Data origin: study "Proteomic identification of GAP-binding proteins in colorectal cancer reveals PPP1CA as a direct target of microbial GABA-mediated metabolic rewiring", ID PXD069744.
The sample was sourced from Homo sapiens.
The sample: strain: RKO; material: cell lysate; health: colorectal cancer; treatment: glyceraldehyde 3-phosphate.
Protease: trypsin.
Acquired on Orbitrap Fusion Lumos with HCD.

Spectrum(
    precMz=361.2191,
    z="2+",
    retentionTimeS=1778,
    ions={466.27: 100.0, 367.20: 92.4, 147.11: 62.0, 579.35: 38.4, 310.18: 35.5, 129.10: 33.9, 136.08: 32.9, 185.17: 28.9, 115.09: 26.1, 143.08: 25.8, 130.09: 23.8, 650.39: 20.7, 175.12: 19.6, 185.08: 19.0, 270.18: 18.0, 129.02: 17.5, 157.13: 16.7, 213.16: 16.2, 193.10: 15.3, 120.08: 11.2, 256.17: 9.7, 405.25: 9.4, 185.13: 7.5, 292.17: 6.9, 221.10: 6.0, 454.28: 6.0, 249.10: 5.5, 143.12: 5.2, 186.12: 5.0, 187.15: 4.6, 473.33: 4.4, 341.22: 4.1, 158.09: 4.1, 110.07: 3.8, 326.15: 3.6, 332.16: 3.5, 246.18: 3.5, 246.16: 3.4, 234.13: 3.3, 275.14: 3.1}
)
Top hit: AAIVGYK, probability 99%
Modifications: none; Formula: C34H56N8O9; Calculated mass: 720.4170 Da; Error: +9.2 ppm; Matched intensity: 79%; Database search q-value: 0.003; Source protein: Profilin-1 (PFN1, P07737); Location: 20-26; Protein's organism: Homo sapiens; Observed mass: 720.424 Da; Residues whose order the peaks leave open: none
Identified fragments: a2 115.09, y1-H2O 129.10, y1-NH3 130.09, imm(Y) 136.08, b2 143.08, y1 147.11, int AI-CO 157.13, int AI 185.13, int IV-CO 185.17, int IV 213.16, b3 256.17, int IVG 270.18, y2-H2O 292.17, y2 310.18, int AIVG 341.22, y3 367.20, y4 466.27, y5 579.35, y6 650.39